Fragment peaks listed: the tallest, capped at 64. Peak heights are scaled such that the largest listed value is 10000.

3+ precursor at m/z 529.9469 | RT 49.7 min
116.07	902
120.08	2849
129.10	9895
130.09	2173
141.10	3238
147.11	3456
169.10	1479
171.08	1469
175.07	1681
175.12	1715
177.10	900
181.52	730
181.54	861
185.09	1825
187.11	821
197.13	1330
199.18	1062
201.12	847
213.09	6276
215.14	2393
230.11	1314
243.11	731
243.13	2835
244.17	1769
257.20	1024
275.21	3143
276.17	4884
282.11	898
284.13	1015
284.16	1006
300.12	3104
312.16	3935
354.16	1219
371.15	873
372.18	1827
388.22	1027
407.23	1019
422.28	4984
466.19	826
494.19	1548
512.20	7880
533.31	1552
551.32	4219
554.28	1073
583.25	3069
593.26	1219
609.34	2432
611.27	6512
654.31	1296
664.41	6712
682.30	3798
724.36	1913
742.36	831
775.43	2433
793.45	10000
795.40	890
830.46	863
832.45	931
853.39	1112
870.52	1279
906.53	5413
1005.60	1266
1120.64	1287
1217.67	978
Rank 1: APN(+0.98)SPDVLEIEFKK [confident]
Share of listed intensity explained: 81%
Explained peaks:
116.07	902 <n/a>
120.08	2849 <immonium F>
129.10	9895 <y_1-H2O>
130.09	2173 <y_1-NH3>
141.10	3238 <a_2>
147.11	3456 <y_1>
169.10	1479 <b_2>
171.08	1469 <n/a>
175.07	1681 <n/a>
175.12	1715 <n/a>
177.10	900 <n/a>
181.52	730 <n/a>
181.54	861 <n/a>
185.09	1825 <int(SP)>
187.11	821 <n/a>
197.13	1330 <n/a>
199.18	1062 <n/a>
201.12	847 <n/a>
213.09	6276 <int(PN(+0.98))>
215.14	2393 <int(LE-CO)>
230.11	1314 <n/a>
243.11	731 <n/a>
243.13	2835 <int(LE)>
244.17	1769 <n/a>
257.20	1024 <y_2-H2O>
275.21	3143 <y_2>
276.17	4884 <int(FK)>
282.11	898 <int(PN(+0.98)S-H2O)>
284.13	1015 <b_3>
284.16	1006 <n/a>
300.12	3104 <int(PN(+0.98)S)>
312.16	3935 <int(PDV)>
354.16	1219 <int(EIE-H2O)>
371.15	873 <b_4>
372.18	1827 <int(EIE)>
388.22	1027 <y_6-H2O²⁺>
407.23	1019 <n/a>
422.28	4984 <y_3>
466.19	826 <n/a>
494.19	1548 <n/a>
512.20	7880 <int(PN(+0.98)SPD)>
533.31	1552 <y_4-H2O>
551.32	4219 <y_4>
554.28	1073 <int(PDVLE)>
583.25	3069 <b_6>
593.26	1219 <n/a>
609.34	2432 <y_10²⁺>
611.27	6512 <int(PN(+0.98)SPDV)>
654.31	1296 <a_7>
664.41	6712 <y_5>
682.30	3798 <b_7>
724.36	1913 <n/a>
742.36	831 <n/a>
775.43	2433 <y_6-H2O>
793.45	10000 <y_6>
795.40	890 <b_8>
830.46	863 <n/a>
832.45	931 <n/a>
853.39	1112 <n/a>
870.52	1279 <n/a>
906.53	5413 <y_7>
1005.60	1266 <y_8>
1120.64	1287 <y_9>
1217.67	978 <y_10>

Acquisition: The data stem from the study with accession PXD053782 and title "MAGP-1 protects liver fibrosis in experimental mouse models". The specimen is from Mus musculus. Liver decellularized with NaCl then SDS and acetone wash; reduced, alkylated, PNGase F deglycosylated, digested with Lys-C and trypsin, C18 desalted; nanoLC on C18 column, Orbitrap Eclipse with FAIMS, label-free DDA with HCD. The digesting enzyme was trypsin. The experiment used HCD for fragmentation.